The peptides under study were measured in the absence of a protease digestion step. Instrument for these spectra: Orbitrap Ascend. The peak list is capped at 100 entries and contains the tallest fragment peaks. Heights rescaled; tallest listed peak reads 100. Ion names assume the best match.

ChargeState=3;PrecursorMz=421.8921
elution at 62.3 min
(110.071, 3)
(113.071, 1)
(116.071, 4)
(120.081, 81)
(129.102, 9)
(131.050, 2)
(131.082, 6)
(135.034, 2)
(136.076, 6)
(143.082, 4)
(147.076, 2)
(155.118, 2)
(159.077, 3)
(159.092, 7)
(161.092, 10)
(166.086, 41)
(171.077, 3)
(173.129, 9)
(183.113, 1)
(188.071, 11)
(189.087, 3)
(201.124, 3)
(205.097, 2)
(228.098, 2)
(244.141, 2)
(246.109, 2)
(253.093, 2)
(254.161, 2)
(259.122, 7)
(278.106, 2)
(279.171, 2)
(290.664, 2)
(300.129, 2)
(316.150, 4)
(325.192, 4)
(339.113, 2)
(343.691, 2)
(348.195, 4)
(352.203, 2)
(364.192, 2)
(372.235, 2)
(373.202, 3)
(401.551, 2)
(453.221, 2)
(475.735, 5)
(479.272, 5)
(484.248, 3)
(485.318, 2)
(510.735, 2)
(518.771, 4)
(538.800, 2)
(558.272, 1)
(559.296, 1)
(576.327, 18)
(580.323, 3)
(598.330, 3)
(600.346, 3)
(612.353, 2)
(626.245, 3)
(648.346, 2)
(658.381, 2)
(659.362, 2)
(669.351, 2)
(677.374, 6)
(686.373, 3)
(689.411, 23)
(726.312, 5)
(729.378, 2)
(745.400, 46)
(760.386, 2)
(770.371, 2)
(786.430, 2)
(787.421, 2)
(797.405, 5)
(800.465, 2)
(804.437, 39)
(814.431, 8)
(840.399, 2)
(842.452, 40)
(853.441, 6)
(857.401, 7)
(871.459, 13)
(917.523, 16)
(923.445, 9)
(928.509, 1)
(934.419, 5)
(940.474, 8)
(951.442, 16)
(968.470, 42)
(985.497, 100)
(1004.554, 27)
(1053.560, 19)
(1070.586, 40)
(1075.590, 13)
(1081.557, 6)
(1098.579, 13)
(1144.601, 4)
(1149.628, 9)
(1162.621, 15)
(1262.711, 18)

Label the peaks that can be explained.
985.497  b8+
120.081  immonium F
968.470  b8-NH3+
166.086  y1+
1070.586  a9+
871.459  b7+
1098.579  b9+
814.431  b6+
159.092  immonium W
1081.557  b9-NH3+
853.441  b7-H2O+
797.405  b6-NH3+
686.373  b5+
484.248  b8-H2O++
669.351  b5-NH3+
372.235  b3+
279.171  y2+
658.381  a5+
300.129  internal-QGN
343.691  b5++

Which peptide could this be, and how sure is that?
KSRWQQGNIF
Certainty: 99%